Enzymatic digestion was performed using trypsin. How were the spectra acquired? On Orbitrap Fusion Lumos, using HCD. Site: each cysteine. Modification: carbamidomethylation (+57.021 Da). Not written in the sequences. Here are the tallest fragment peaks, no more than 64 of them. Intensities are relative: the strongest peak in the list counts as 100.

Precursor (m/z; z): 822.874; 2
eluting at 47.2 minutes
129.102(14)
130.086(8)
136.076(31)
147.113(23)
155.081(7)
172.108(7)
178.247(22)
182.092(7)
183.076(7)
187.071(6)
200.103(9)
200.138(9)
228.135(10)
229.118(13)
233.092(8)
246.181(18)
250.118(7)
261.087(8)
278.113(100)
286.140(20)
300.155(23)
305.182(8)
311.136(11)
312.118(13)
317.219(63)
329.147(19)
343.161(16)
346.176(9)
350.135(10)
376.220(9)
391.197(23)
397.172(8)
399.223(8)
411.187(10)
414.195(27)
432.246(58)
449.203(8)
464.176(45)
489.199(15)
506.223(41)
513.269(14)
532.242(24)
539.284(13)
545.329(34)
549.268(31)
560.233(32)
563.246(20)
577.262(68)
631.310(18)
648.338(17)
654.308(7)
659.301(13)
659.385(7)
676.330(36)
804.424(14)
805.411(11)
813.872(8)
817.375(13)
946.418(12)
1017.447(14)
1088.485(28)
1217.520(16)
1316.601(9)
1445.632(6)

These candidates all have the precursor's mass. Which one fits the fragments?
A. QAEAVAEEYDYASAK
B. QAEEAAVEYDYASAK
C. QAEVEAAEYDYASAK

The answer is C, QAEVEAAEYDYASAK. Ion matches (b and y): 11 for A, 11 for B and 14 for C.

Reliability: 0.99
Ion assignments: 136.08 Y immonium; 1088.49 y10; 147.11 y1; 300.16 internal AEV; 329.15 b3; 1217.52 y11; 129.10 y1-H2O; 1017.45 y9; 539.28 y5; 312.12 b3-NH3; 817.38 y7; 946.42 y8; 311.14 b3-H2O; 411.19 b4-NH3; 350.14 internal DYA; 1316.60 y12; 200.10 b2; 376.22 y4; 200.14 y2-H2O; 305.18 y3; 813.87 p-H2O++; 130.09 y1-NH3; 183.08 b2-NH3; 654.31 y6; 172.11 a2; 182.09 b2-H2O; 1445.63 y13